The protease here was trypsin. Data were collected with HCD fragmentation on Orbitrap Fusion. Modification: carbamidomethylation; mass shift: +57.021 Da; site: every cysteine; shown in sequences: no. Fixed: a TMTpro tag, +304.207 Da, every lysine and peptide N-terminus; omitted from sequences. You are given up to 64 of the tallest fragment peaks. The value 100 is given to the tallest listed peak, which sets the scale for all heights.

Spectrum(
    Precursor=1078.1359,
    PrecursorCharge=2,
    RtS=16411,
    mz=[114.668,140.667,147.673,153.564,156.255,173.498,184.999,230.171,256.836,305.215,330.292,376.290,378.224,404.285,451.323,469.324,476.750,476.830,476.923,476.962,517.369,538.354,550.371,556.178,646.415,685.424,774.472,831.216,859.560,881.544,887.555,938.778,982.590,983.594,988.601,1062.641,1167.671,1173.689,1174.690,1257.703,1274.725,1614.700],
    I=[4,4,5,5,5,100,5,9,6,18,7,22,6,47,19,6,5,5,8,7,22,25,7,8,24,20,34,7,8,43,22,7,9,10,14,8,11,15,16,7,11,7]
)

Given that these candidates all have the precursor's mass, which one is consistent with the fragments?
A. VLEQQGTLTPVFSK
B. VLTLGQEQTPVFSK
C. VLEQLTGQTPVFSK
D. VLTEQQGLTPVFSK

Option C. Looking at matched b and y ions, we get 11 for A, 9 for B, 14 for C and 9 for D.

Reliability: confident, 99%
Peak identities: 305.215 intact tag, 376.290 a1, 404.285 b1, 451.323 y1, 517.369 b2, 538.354 y2, 646.415 b3, 685.424 y3, 774.472 b4, 859.560 a5, 881.544 y5, 887.555 b5, 982.590 y6, 983.594 y6 M+1, 988.601 b6, 1167.671 y8, 1173.689 b8, 1174.690 b8 M+1, 1257.703 b9-NH3, 1274.725 b9